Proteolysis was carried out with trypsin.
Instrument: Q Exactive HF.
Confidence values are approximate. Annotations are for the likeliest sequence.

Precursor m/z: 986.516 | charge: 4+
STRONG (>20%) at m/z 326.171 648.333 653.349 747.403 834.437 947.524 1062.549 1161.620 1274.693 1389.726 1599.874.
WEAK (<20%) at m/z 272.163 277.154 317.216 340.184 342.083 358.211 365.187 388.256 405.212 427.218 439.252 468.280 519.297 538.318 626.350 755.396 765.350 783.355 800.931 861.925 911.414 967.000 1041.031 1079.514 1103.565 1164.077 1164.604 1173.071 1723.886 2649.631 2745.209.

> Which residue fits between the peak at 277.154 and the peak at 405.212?
The two peaks differ by 128.058; this matches glutamine (Q), residue mass 128.059.

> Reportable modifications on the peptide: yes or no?
No, none.

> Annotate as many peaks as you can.
1062.55,y10+
326.17,int(PID)
834.44,y8+
1599.87,y15+
1161.62,y11+
947.52,y9+
1389.73,y13+
653.35,int(PIDLVD)
1274.69,y12+
747.40,y7+
648.33,y6+
427.22,int(TPID)
439.25,int(PIDL)
277.15,b2+
317.22,y3+
519.30,y5+
783.36,b6+
967.00,b18++
861.93,b16++
911.41,b8+
405.21,b3+
1079.51,b10-H2O+
358.21,int(PLF)
468.28,int(KPEL)
765.35,b6-H2O+
388.26,y4+
340.18,int(PEL)
1164.08,b21-NH3++

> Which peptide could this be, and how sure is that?
YIQSQYGASVSAKPELPLFYTPIDLVDISVEMAGLK
Probability correct: 99%

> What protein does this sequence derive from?
Dihydropyrimidine dehydrogenase [NADP(+)] (DPYD, F1N549), residues 506 to 541.

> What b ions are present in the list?
b2, b3, b6, b8, b16 and b18.

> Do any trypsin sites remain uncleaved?
None were missed.